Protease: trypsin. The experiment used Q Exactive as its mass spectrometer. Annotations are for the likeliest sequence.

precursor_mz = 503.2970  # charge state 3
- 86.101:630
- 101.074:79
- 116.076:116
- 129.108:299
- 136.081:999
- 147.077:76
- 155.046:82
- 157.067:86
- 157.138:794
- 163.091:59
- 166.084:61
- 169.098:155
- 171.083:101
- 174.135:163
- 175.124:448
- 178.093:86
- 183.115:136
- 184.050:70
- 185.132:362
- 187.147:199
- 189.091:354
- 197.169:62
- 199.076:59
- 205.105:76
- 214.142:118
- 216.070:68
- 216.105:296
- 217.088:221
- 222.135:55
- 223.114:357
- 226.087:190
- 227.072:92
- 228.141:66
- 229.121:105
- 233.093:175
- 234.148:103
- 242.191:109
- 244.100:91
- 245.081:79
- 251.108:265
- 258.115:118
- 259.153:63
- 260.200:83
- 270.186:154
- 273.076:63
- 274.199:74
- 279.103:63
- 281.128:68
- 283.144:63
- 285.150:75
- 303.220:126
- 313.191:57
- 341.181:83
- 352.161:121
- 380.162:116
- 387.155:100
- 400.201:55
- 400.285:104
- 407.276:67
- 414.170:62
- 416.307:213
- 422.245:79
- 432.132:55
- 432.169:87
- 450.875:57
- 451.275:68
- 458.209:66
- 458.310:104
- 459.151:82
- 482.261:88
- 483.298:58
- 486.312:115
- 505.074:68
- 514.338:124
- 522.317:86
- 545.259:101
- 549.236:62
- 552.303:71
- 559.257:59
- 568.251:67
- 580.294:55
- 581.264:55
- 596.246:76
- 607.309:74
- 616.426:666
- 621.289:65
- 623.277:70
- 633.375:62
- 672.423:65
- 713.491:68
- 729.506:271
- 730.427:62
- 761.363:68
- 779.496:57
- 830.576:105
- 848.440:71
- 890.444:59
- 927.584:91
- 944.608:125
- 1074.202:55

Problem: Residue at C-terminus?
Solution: The residue is arginine (R).

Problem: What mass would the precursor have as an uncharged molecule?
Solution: Using (m/z − 1.00728) × 3, the mass is 1506.869 Da.

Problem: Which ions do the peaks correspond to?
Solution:
175.124 → y1
303.220 → y2
416.307 → y3
616.426 → y5
944.608 → y8
185.132 → b2
486.312 → y4-NH3
407.276 → y7-NH3 2+
927.584 → y8-NH3
761.363 → b7-H2O
157.138 → a2
136.081 → immonium Y

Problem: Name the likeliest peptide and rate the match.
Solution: AIYSENTLISLKR, 0.99

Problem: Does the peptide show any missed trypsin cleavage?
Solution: 1; cleavage was missed after K12.

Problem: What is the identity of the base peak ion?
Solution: Peak at m/z 136.081, assigned immonium Y: the immonium ion of tyrosine.